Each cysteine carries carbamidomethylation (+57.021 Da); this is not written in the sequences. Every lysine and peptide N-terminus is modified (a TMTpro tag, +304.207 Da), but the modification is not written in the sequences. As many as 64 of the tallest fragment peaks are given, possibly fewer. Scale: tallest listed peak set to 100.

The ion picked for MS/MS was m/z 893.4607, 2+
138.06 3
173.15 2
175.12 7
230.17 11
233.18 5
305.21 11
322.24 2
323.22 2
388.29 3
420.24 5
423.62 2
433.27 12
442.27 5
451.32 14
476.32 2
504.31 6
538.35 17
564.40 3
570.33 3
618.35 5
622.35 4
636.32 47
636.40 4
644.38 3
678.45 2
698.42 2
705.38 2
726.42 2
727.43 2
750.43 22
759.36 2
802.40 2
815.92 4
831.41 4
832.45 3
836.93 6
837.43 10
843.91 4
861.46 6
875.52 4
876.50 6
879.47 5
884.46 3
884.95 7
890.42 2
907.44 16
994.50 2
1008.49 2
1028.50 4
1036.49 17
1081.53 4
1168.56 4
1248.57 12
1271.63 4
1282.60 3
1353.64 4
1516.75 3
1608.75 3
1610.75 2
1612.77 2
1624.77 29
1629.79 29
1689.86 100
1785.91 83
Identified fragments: 451.32 -> y1; 538.35 -> y2; 750.43 -> y4; 879.47 -> y5; 994.50 -> y6; 1081.53 -> y7; 1168.56 -> y8; 1282.60 -> y9; 1353.64 -> y10; 433.27 -> b1; 504.31 -> b2; 618.35 -> b3; 705.38 -> b4; 907.44 -> b6; 1036.49 -> b7; 1248.57 -> b9; 861.46 -> y5-H2O; 890.42 -> b6-NH3; 476.32 -> a2; 1008.49 -> a7; 884.46 -> parent-H2O^2; 884.95 -> parent-NH3^2; 1785.91 -> parent; 305.21 -> whole tag
Candidates: {"QANSSDEPDSK": "99%"}
Modifications: only the fixed ones; Formula: C61[13C]14H122N16[15N]4O29; Theoretical neutral mass: 1784.9038 Da; Explained intensity: 44%; Bonds covered: 9 of 10; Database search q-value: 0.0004; Protein: A-kinase anchor protein 8-like isoform X1 (AKAP8L, A0A9F5J3R8); Position in protein: 263-273; Order not shown by the fragments: P8-D9

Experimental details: Derived from Python bivittatus. Proteolysis was carried out with trypsin. MS instrument: Q Exactive HF-X. Processing: isotope clusters collapsed and converted to charge 1; other peaks left as measured.